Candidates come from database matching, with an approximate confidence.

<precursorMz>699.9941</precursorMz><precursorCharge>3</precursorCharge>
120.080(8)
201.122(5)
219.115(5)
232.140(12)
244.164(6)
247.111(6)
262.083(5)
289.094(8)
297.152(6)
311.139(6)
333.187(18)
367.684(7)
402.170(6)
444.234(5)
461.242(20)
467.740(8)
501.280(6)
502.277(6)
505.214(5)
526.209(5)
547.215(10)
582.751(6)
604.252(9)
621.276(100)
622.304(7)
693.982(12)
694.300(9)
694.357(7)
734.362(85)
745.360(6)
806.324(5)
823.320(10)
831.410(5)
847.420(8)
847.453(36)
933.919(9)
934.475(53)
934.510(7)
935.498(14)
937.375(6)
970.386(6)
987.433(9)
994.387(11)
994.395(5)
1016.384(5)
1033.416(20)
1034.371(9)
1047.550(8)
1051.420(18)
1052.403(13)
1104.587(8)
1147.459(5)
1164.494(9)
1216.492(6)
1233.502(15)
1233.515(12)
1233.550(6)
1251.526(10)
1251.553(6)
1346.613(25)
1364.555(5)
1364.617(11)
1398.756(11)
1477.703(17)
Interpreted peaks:
- y2, 232.140
- y3, 333.187
- y4, 461.242
- y5, 621.276
- y5++, 311.139
- y6, 734.362
- y6++, 367.684
- y7, 847.453
- y8, 934.475
- y8++, 467.740
- y9, 1047.550
- y10, 1104.587
- b2, 247.111
- b5, 547.215
- b7, 823.320
- b8, 937.375
- b9, 994.395
- b10, 1051.420
- b11, 1164.494
- b12, 1251.526
- b13, 1364.617
- b14, 1477.703
- y5-NH3, 604.252
- b10-H2O, 1033.416
- b10-NH3, 1034.371
- b11-NH3, 1147.459
- b12-H2O, 1233.515
- b13-H2O, 1346.613
- a2, 219.115
- parent-H2O+++, 693.982
- int(LS), 201.122
- int(C[Carbamidomethyl]Q), 289.094
- imm(F), 120.080
Plausible peptides: {"M[Oxidation]VGENFENGGLSLIC[Carbamidomethyl]QTGR": "99%"}
Calculated mass: 2096.9619 Da | Precursor mass error: -0.7 ppm | Explained intensity: 72% | Stretches of unproven order: M1-V2, G3-N5, F6-E7, G18-R19

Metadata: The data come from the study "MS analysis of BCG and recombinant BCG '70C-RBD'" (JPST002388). Experimental condition: organism: Mycobacterium bovis BCG; medium: Sauton medium; extract: SDS-PAGE gel band, in-gel trypsin digest. Protein cleavage by trypsin. Acquired on TripleTOF 5600.